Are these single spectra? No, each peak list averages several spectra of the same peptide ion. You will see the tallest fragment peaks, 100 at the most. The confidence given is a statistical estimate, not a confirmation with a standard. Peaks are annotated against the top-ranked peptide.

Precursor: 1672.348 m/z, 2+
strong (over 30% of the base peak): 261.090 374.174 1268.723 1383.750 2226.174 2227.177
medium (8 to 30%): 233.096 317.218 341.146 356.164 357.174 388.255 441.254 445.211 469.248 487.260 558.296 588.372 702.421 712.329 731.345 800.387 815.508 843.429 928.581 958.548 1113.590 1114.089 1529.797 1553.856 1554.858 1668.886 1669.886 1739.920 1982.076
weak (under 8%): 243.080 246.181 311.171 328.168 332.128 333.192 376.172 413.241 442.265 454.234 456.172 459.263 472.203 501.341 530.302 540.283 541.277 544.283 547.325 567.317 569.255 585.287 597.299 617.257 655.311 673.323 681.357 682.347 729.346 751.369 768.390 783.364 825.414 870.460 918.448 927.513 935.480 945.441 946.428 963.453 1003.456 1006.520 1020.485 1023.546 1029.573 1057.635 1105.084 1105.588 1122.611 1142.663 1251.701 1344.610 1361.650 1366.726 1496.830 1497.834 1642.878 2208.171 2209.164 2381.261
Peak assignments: 333.19 = y2, 530.30 = y4-17, 547.33 = y4, 597.30 = b6-18, 712.33 = b7-18, 783.36 = b8-18, 946.43 = b9-18, 958.55 = y8, 1003.46 = b10-18, 1029.57 = y9, 1105.08 = y21-17^2+, 1105.59 = y21-17^2+ 13C, 1113.59 = y21^2+, 1114.09 = y21^2+ 13C, 1142.66 = y10, 1344.61 = b13-18, 1529.80 = y15, 1642.88 = y16, 1982.08 = y19, 2208.17 = y21-18, 2209.16 = y21-17, 2226.17 = y21, 2227.18 = y21 13C
Sequence: ASQNTLN[Deamidated]AYGPMLPELLGGSADLAPSNLTIWK
Confidence in the match: likely, 80%
Other possibilities: other - long shot, 20%

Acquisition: The sample is from Escherichia coli. MS2 fragmentation method: HCD.